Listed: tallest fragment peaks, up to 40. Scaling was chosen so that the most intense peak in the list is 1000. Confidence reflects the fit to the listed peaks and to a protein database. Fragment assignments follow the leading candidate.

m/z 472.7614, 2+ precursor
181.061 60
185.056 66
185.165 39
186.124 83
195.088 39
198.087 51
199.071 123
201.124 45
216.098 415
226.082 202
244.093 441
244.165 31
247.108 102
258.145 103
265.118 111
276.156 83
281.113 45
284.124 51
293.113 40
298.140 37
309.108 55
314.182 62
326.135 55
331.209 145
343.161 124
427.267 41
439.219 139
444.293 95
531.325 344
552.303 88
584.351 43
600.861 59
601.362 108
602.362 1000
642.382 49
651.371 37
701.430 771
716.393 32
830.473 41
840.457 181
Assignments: y3 +GVR 331.209; y4 +L 444.293; y5 +S 531.325; y6 +A 602.362; y7 +V 701.430; y8 +E 830.473; b2 +NE 244.093; b3 +V 343.161; y3-NH3 314.182; y4-NH3 427.267; y6-H2O 584.351; b2-H2O 226.082; b3-NH3 326.135; a2 216.098; int. SL 201.124; int. VAS 258.145
Best candidate: NEVASLGVR
ID confidence: very high, 99%
Could also be: none
PTMs: none
Elemental formula: C39H69N13O14
Calculated mass: 943.5087 Da
Error: -0.5 ppm
Backbone bonds with an ion: 6 of 8
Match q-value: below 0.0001
Observed mass: 943.508 Da

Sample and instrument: Organism: Chlorobaculum tepidum TLS. Conditions of this sample: material: whole cell lysate; time: 40 hours post incubation. The proteins underwent trypsin digestion. Fragmentation technique: HCD.